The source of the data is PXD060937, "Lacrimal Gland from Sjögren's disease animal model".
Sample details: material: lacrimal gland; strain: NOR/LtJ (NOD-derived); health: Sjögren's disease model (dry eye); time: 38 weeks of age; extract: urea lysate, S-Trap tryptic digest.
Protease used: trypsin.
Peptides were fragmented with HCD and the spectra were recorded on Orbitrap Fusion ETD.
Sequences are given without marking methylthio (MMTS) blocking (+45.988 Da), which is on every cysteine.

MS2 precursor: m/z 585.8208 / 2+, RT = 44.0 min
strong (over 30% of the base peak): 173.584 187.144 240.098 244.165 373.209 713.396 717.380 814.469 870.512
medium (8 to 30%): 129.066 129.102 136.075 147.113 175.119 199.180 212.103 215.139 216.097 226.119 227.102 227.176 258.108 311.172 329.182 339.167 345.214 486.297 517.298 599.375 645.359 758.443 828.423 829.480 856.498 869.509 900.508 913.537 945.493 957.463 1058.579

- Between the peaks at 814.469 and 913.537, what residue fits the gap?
  That is a gap of 99.068, so it matches valine (V) (residue mass 99.068).

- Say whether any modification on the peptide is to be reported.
  No, there is none to report.

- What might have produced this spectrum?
  EQVSQLLPEK
Match confidence: 0.99

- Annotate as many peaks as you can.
  m/z 147.113: y1+
m/z 373.209: y3+
m/z 486.297: y4+
m/z 599.375: y5+
m/z 814.469: y7+
m/z 913.537: y8+
m/z 258.108: b2+
m/z 129.102: y1-H2O+
m/z 240.098: b2-H2O+
m/z 339.167: b3-H2O+
m/z 329.182: a3+

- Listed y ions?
  y1, y3, y4, y5, y7 and y8.

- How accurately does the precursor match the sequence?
  From the calculated m/z, 585.8219, an error of -1.8 ppm follows.

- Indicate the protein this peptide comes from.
  Deoxynucleoside triphosphate triphosphohydrolase SAMHD1 (Samhd1, Q60710), residues 577 to 586.

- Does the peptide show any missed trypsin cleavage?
  No site was missed.